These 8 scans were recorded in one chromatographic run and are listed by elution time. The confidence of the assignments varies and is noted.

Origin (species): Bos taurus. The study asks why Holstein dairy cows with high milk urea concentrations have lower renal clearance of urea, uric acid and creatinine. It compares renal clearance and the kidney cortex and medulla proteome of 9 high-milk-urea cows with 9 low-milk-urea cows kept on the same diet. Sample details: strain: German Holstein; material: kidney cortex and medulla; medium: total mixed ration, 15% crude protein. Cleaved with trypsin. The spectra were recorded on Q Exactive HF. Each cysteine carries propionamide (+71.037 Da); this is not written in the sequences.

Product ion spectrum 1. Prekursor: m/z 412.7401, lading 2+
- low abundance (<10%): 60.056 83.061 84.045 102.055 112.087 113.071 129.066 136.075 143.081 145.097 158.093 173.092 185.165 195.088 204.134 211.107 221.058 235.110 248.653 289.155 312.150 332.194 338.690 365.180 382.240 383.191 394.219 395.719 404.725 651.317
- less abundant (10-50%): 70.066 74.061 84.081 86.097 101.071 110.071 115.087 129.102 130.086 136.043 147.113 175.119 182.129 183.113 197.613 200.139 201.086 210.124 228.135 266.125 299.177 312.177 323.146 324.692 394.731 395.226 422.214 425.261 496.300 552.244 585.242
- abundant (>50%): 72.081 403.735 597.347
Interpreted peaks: 72.081 -> imm V | 74.061 -> imm T | 84.045 -> imm Q-NH3 | 86.097 -> imm L/I | 101.071 -> a1 | 110.071 -> imm H | 112.087 -> imm R-NH3 | 145.097 -> int. TA-CO | 158.093 -> y1-NH3 | 173.092 -> int. TA | 175.119 -> y1 | 200.139 -> a2 | 210.124 -> b2-H2O | 211.107 -> b2-NH3 | 228.135 -> b2 | 248.653 -> y4^2+ | 299.177 -> y5^2+ | 312.177 -> y2 | 383.191 -> b4-NH3 | 403.735 -> precursor-H2O^2+ | 425.261 -> y3 | 496.300 -> y4 | 597.347 -> y5
Proposed sequence: QVTALHR
Probability: 0.95
Also possible: none

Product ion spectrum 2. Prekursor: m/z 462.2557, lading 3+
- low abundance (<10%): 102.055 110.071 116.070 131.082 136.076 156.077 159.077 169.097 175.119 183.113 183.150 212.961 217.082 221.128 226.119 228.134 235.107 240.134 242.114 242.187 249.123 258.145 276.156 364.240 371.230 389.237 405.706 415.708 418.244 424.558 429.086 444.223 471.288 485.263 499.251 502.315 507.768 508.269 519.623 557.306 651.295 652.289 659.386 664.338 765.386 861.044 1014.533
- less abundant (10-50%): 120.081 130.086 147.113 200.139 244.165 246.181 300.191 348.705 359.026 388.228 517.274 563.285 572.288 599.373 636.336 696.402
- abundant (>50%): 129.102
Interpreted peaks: 102.055 -> imm E | 129.102 -> y1-H2O | 130.086 -> y1-NH3 | 131.082 -> y2^2+ | 147.113 -> y1 | 242.187 -> b2 | 371.230 -> b3 | 499.251 -> y9-NH3^2+ | 507.768 -> y9^2+ | 508.269 -> y9^2+ M+1 | 563.285 -> y10-H2O^2+ | 572.288 -> y10^2+ | 1014.533 -> y9
Proposed sequence: KLEEM[Oxidation]LPLGPNK
Probability: 0.45
Also possible: TGLPLSTYFSAVK with an M+1 precursor, 0.05; other, 0.50

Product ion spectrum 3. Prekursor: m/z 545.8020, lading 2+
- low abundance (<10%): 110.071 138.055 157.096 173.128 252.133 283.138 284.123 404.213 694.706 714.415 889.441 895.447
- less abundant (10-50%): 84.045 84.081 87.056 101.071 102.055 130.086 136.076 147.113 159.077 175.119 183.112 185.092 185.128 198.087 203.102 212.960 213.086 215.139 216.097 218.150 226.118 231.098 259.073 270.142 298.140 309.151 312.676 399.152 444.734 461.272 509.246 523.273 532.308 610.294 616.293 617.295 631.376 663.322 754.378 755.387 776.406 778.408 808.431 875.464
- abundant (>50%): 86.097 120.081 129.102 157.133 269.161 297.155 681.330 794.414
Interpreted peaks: 84.045 -> imm Q-NH3 | 84.081 -> imm K-NH3 | 86.097 -> imm L/I | 87.056 -> imm N | 101.071 -> imm Q | 129.102 -> y1-H2O | 130.086 -> y1-NH3 | 147.113 -> y1 | 157.133 -> a2 | 185.128 -> b2 | 444.734 -> y8-H2O^2+ | 461.272 -> y4 | 532.308 -> y5 | 631.376 -> y6 | 714.415 -> y7-CH4SO | 778.408 -> y7 | 889.441 -> y8-NH3
Proposed sequence: AIQM[Oxidation]VANSLK
Probability: 0.99
Also possible: none

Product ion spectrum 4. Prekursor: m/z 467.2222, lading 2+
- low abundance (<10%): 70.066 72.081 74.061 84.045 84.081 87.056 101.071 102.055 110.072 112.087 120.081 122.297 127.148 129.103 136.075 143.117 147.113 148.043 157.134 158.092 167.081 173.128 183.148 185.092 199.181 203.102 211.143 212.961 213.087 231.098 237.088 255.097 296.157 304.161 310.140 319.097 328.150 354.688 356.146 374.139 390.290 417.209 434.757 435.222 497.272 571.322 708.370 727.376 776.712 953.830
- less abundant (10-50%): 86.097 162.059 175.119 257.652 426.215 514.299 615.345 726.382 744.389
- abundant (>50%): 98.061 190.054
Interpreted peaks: 70.066 -> imm P | 74.061 -> imm T | 84.045 -> imm E-H2O | 86.097 -> imm L/I | 102.055 -> imm E | 112.087 -> imm R-NH3 | 158.092 -> y1-NH3 | 162.059 -> a1 | 175.119 -> y1 | 183.148 -> int. PI-CO | 190.054 -> b1 | 203.102 -> int. ET-CO | 211.143 -> int. PI | 213.087 -> int. ET-H2O | 231.098 -> int. ET | 255.097 -> b2-CH4SO | 257.652 -> y4^2+ | 304.161 -> y2 | 310.140 -> int. ETP-H2O | 319.097 -> b2 | 328.150 -> int. ETP | 356.146 -> b3-CH4SO | 435.222 -> precursor-CH4SO^2+ | 497.272 -> y4-NH3 | 514.299 -> y4 | 615.345 -> y5 | 726.382 -> y6-H2O | 744.389 -> y6
Proposed sequence: [Acetyl]-M[Oxidation]ETPIER
Probability: 0.99
Also possible: none

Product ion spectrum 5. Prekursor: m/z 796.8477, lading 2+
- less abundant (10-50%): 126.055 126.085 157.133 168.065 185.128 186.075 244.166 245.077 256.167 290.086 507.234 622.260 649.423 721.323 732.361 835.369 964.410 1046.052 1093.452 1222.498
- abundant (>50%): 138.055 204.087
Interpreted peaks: 157.133 -> a2 | 185.128 -> b2 | 245.077 -> int. DE | 256.167 -> b3 | 507.234 -> y4 | 622.260 -> y5 | 721.323 -> y6 | 835.369 -> y7 | 964.410 -> y8 | 1093.452 -> y9 | 1222.498 -> y10
Proposed sequence: LAADEEENVDSNMR
Probability: 0.99
Also possible: none

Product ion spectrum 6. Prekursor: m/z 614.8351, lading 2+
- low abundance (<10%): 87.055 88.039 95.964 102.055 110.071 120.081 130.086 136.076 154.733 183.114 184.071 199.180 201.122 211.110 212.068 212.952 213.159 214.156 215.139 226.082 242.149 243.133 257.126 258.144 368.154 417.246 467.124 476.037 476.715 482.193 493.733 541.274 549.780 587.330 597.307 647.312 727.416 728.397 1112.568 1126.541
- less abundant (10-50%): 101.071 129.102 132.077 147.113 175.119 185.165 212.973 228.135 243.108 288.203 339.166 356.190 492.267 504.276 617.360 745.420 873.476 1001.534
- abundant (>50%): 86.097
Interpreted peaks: 86.097 -> imm L/I | 87.055 -> imm N | 101.071 -> imm Q | 102.055 -> imm E | 175.119 -> y1 | 183.114 -> int. LS-H2O | 201.122 -> int. LS | 211.110 -> b2-NH3 | 214.156 -> int. QL-CO | 215.139 -> int. EL-CO | 228.135 -> b2 | 242.149 -> int. QL | 243.108 -> int. NQ | 243.133 -> int. EL | 257.126 -> int. QQ | 288.203 -> y2 | 339.166 -> b3-NH3 | 356.190 -> b3 | 417.246 -> y3 | 492.267 -> y8-H2O^2+ | 504.276 -> y4 | 549.780 -> y9-NH3^2+ | 617.360 -> y5 | 727.416 -> y6-H2O | 728.397 -> y6-NH3 | 745.420 -> y6 | 873.476 -> y7 | 1001.534 -> y8
Proposed sequence: LNQQQLSELR
Probability: 0.99
Also possible: none

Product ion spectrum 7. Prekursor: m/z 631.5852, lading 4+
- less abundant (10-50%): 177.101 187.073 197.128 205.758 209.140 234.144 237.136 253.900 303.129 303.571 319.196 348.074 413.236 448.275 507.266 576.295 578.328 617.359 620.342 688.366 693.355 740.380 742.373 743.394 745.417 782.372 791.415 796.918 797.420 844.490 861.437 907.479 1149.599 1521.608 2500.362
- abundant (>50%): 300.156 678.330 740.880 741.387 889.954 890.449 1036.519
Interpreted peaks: 303.129 -> int. QSS | 319.196 -> y3 | 507.266 -> b4 | 617.359 -> y6 | 745.417 -> y7 | 782.372 -> b14-NH3^2+ | 844.490 -> y8 | 889.954 -> b16^2+ | 890.449 -> b16^2+ M+1
Proposed sequence: QHLQIQSSQSSLNEVVQNLAATK
Probability: 0.90
Also possible: none
Likely also present: LGELSDKIGSTIDDTISK/3 at m/z 631.33, with 234.144 -> y2 | 300.156 -> b3 | 413.236 -> b4 | 448.275 -> y4 | 678.330 -> y6 | 743.394 -> b7 | 791.415 -> y7 | 1036.519 -> y10 | 1149.599 -> y11

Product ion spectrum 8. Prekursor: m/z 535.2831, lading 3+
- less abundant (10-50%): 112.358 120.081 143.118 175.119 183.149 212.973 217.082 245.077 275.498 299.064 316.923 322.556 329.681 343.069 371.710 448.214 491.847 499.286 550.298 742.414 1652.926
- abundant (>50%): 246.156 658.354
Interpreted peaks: 120.081 -> imm F | 175.119 -> y1 | 217.082 -> a2 | 245.077 -> b2 | 246.156 -> y2 | 329.681 -> y6^2+ | 448.214 -> y4 | 658.354 -> y6
Proposed sequence: DEASGLFLLPLSDAR
Probability: 0.90
Also possible: none